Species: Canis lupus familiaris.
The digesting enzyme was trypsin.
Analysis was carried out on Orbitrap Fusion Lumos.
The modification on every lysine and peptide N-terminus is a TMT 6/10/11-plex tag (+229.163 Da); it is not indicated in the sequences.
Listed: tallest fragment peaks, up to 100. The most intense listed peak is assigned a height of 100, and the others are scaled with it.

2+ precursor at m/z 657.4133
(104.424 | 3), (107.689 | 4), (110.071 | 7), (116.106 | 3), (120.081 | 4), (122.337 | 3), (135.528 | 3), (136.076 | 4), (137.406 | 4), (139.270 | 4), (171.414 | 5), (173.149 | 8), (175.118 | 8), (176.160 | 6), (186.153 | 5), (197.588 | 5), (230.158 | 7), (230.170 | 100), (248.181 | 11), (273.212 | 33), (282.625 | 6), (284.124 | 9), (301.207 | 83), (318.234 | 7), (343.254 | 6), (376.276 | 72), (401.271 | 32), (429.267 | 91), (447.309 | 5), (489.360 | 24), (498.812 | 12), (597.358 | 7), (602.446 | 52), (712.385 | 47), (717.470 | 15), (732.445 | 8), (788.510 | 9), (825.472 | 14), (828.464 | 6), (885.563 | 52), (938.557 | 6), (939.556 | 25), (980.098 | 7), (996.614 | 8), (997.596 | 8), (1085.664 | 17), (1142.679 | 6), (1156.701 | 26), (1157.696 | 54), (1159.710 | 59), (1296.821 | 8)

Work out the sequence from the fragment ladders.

A neutral mass of 1312.812 Da follows from the precursor at m/z 657.4133 with charge 2+.

y ions: C-terminus first, starting mass water plus a proton (19.018):
y1 376.276: +357.258 = K(+229.16)
y2 489.360: +113.084 = L/I
y3 602.446: +113.086 = L/I
y4 717.470: +115.024 = D
y5 788.510: +71.040 = A
y6 885.563: +97.053 = P
Last y -> MH+ (whole peptide): 428.26 = maybe A + Q, after taking off the terminal +229.16; order not shown

Starting from a proton (1.007), the b series reads from the N-terminus:
b1 301.207: +300.200 = A with the terminal +229.16
b2 429.267: +128.060 = Q
b4 597.358: +168.091 = maybe A + P; order not shown
b5 712.385: +115.027 = D
b6 825.472: +113.087 = L/I
b7 938.557: +113.085 = L/I
Between the last b ion and the whole peptide (MH+ - H2O): 357.25 = K(+229.16)

AQPADLLK matches; calculated mass 1312.812 Da. The steps do not tell L from I, so the letters chosen there are not shown by the ladders.

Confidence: confident
What each peak is:
whole tag: 230.170
a1: 273.212
int. PAD: 284.124
b1: 301.207
y1: 376.276
a2: 401.271
b2: 429.267
y2: 489.360
b4: 597.358
y3: 602.446
b5: 712.385
y4: 717.470
y5: 788.510
b6: 825.472
y6: 885.563
b7: 938.557